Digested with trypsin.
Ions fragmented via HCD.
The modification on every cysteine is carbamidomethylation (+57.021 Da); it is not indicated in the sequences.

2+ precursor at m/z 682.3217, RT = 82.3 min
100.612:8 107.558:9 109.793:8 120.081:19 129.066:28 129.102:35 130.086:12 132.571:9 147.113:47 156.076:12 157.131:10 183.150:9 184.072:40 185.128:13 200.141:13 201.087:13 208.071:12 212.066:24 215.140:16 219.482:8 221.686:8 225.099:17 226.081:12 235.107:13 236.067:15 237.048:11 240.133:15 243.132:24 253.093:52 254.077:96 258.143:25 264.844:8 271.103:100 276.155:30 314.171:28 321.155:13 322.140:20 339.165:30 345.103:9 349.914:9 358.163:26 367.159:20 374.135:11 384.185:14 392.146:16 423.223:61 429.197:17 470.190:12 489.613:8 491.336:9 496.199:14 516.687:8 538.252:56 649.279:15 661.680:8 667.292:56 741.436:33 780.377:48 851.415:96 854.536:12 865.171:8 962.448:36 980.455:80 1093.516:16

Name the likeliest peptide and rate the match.
[Acetyl]-NNLEALEDFEK
How sure: 0.99

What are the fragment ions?
120.081 [immonium F], 129.066 [a1], 129.102 [y1-H2O], 130.086 [y1-NH3], 147.113 [y1], 185.128 [int(AL)], 201.087 [int(EA)], 215.140 [int(LE-CO)], 243.132 [int(LE)], 253.093 [b2-H2O], 254.077 [b2-NH3], 258.143 [y2-H2O], 271.103 [b2], 276.155 [y2], 314.171 [int(LEA)], 358.163 [int(LED)], 367.159 [b3-NH3], 374.135 [int(EDF-H2O)], 384.185 [b3], 392.146 [int(EDF)], 423.223 [y3], 429.197 [int(ALED)], 496.199 [b4-NH3], 538.252 [y4], 649.279 [y5-H2O], 667.292 [y5], 780.377 [y6], 851.415 [y7], 962.448 [y8-H2O], 980.455 [y8]